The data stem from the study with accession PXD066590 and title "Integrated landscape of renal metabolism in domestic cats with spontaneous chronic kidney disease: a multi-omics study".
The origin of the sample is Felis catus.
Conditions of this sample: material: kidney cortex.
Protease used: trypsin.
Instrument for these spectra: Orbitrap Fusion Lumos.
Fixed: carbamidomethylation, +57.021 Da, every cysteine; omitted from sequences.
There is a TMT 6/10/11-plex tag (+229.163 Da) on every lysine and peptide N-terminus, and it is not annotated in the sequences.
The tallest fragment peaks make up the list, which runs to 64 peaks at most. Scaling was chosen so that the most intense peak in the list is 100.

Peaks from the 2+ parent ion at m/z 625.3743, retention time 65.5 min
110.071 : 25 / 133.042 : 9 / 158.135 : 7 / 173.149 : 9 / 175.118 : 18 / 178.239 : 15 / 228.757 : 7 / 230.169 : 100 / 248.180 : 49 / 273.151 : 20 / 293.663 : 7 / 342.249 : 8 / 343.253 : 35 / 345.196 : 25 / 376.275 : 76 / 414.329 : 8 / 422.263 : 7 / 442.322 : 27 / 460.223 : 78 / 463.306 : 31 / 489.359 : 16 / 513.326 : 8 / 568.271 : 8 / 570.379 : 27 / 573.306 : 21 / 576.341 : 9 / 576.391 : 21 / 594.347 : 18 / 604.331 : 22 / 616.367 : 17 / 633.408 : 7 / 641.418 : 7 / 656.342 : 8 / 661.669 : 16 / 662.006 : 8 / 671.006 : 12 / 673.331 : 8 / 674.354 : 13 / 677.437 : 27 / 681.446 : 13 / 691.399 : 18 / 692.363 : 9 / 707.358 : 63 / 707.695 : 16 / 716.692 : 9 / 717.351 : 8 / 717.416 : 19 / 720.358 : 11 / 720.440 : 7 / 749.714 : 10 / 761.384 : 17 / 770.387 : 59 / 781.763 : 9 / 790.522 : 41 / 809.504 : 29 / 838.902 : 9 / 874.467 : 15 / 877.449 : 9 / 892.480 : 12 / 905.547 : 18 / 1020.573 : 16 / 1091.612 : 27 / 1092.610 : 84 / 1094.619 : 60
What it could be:
1. DDITSLK, high
Chemical formula: C49[13C]8H98N10[15N]2O18
Share of listed intensity explained: 35%
Backbone bonds with an ion: 6 of 6
Protein match: Cubilin (CUBN, A0ABI7YTC7)
Protein positions: 87-93
Taxon: Felis catus
Precursor neutral mass: 1248.734 Da
Matched peaks:
230.17  intact tag
460.22  b2
376.28  y1
790.52  y5
677.44  y4
345.20  b1
576.39  y3
573.31  b3
905.55  y6
761.38  b5
616.37  parent-H2O^2+
489.36  y2
874.47  b6
674.35  b4
656.34  b4-H2O